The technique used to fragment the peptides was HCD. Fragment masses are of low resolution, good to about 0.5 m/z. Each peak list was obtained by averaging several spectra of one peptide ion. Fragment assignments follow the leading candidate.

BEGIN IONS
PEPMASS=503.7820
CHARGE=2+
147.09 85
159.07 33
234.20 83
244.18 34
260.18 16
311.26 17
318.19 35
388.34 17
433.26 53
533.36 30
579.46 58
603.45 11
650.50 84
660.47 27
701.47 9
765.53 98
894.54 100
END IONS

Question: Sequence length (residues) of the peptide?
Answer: The peptide has 10 residues.

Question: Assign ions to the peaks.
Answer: 147.09 [y1], 234.20 [y2], 579.46 [y5], 650.50 [y6], 765.53 [y7]

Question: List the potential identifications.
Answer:
1) LGADAFVVSK (99%)